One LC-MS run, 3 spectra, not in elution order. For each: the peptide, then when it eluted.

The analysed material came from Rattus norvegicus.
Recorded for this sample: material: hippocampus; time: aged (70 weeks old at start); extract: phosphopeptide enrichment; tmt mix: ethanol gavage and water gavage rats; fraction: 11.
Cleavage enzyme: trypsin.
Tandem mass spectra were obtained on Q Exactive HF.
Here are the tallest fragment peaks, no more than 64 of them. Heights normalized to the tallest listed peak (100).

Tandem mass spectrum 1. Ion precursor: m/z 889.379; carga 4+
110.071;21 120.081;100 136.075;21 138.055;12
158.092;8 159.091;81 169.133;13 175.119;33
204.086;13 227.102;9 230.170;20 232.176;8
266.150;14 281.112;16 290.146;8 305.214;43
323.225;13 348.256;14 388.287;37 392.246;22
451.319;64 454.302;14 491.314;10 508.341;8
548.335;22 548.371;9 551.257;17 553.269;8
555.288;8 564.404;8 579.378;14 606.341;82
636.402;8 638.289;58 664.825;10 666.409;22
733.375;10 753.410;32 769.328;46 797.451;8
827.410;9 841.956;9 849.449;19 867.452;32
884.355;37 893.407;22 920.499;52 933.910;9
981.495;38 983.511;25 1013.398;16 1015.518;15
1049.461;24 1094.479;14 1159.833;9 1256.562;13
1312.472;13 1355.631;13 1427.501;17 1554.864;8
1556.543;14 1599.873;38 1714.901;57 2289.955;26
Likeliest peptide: (+304.21)-SVDFNNWK(+304.21)DWEDDS(+79.97)DEDMSNFDR (high)
Fragment ions: y1 +R at 175.119; y2 +D at 290.146; y4 +NF at 551.257; y5 +S at 638.289; y6 +M at 769.328; y7 +D at 884.355; y8 +E at 1013.398; b1 +(+304.21)-S at 392.246; b2 +V at 491.314; b3 +D at 606.341; b4 +F at 753.410; b5 +N at 867.452; b6 +N at 981.495; b8 +WK(+304.21) at 1599.873; b9 +D at 1714.901; b11(2+) +WE at 1015.518; y1-NH3 at 158.092; y11-H3PO4 at 1312.472; y12-H3PO4 at 1427.501; y13-H3PO4 at 1556.543; y16-H3PO4 at 2289.955; b5-H2O at 849.449; internal-K(+304.21)D at 548.335; internal-WK(+304.21)DW at 920.499; imm(F) at 120.081; imm(W) at 159.091; whole tag at 305.214
tR = 107.7 min

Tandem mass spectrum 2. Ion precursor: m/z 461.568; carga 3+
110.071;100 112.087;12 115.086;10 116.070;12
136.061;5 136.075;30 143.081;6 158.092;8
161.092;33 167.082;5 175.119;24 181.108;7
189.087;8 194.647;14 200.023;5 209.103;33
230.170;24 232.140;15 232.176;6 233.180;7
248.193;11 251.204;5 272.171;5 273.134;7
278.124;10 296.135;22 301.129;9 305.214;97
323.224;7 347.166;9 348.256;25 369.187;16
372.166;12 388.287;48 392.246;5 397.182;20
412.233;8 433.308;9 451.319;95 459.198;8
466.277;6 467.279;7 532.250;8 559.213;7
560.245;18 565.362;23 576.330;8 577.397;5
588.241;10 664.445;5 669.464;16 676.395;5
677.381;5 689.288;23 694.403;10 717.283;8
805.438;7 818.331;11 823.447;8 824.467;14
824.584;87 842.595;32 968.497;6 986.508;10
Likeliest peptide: TSAHYEENK(+304.21) (high)
Fragment ions: y1 +K(+304.21) at 451.319; y2 +N at 565.362; y3 +E at 694.403; y4 +E at 823.447; y5 +Y at 986.508; b2 +TS at 189.087; b4 +AH at 397.182; b5 +Y at 560.245; b6 +E at 689.288; b7 +E at 818.331; y1-H2O at 433.308; y3-H2O at 676.395; y3-NH3 at 677.381; y4-H2O at 805.438; y5-H2O at 968.497; a2 at 161.092; a4 at 369.187; a5 at 532.250; internal-SAH-H2O at 278.124; internal-SAH at 296.135; internal-AHY at 372.166; internal-SAHY at 459.198; internal-HYEE at 559.213; imm(H) at 110.071; imm(Y) at 136.075; whole tag at 305.214
tR = 20.7 min

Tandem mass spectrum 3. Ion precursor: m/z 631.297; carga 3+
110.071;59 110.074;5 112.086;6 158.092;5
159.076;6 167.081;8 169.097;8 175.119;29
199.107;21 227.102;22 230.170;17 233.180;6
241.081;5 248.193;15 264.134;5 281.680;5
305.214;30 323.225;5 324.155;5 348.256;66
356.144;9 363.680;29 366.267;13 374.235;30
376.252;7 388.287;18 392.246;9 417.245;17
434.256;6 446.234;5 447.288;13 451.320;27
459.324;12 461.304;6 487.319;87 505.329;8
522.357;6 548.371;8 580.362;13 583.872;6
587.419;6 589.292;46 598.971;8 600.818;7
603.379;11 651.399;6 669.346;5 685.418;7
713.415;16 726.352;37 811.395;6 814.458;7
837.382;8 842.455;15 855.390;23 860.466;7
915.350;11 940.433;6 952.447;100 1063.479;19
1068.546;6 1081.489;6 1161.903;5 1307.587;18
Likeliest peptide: (+304.21)-S(+79.97)IPEEPEHGDLER (high)
Fragment ions: y1 +R at 175.119; y3 +LE at 417.245; y5 +GD at 589.292; y6 +H at 726.352; y6(2+) at 363.680; y7 +E at 855.390; y8 +P at 952.447; y9 +E at 1081.489; y11 +PE at 1307.587; b4 at 811.395; b5 +E at 940.433; y1-NH3 at 158.092; y7-H2O at 837.382; y9-H2O at 1063.479; b2-H3PO4 at 487.319; b4-H3PO4 at 713.415; b5-H3PO4 at 842.455; b7-H3PO4 at 1068.546; internal-PE-CO at 199.107; internal-PE at 227.102; internal-PEE at 356.144; imm(H) at 110.071; imm(R-NH3) at 112.086; whole tag at 305.214
tR = 59.2 min